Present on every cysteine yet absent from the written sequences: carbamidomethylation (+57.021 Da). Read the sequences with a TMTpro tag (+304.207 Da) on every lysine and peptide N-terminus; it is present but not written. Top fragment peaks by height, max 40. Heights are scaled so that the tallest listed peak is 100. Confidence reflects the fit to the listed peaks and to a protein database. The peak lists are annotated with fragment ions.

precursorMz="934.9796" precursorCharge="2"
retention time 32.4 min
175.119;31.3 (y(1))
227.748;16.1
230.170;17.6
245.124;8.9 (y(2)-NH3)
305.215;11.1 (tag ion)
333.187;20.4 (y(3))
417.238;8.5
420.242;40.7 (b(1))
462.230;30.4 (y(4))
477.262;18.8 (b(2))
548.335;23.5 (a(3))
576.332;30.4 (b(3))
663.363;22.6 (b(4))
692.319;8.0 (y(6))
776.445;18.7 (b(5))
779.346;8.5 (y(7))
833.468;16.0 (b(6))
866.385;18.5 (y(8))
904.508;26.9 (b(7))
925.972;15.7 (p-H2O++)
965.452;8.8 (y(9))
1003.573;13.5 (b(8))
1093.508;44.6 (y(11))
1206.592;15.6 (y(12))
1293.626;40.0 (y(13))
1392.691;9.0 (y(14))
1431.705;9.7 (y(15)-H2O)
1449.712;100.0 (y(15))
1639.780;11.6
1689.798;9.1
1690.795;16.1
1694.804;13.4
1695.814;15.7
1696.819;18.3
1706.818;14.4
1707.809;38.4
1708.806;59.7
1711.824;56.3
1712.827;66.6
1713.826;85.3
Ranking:
1) DGVSLGAVSSTEEASR 0.99
Organism: Homo sapiens | Observed mass: 1867.945 Da | Residues the ladder does not order: T11-E12, A14-S15

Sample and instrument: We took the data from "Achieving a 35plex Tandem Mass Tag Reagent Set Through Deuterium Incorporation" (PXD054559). organism=Homo sapiens. Sample details: material: cells. The protein sample was treated with trypsin for digestion. Fragmentation used: HCD.